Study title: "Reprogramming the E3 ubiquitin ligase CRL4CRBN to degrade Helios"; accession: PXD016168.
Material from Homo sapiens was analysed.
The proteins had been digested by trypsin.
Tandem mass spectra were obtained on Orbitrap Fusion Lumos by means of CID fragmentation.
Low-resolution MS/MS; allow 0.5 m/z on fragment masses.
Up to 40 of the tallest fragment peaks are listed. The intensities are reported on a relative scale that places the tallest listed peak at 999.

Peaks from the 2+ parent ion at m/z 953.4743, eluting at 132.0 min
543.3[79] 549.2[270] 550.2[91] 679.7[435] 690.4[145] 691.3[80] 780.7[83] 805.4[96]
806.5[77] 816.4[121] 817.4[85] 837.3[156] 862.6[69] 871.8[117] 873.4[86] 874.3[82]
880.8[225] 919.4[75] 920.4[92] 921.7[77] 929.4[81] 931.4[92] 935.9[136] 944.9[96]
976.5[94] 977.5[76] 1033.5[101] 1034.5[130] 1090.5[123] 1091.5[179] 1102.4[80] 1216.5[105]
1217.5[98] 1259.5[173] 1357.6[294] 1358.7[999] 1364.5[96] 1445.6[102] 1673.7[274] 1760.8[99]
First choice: [TMT6plex]-EALFDGGGGGPAVSDLSQ
Estimated confidence: 99%
Other possibilities: none found
Monoisotopic mass: 1904.9319 Da
Backbone bonds with an ion: 9 of 17
Order not shown by the fragments: E1-L3, P11-V13, S14-Q18
Labelled peaks: 543.3 = b3; 549.2 = y5; 550.2 = y5 isotope; 690.4 = b4; 691.3 = b4 isotope; 805.4 = b5; 816.4 = y8; 862.6 = b6; 873.4 = y9; 919.4 = b7; 976.5 = b8; 1033.5 = b9; 1090.5 = b10; 1216.5 = y14; 1217.5 = y14 isotope; 1357.6 = b13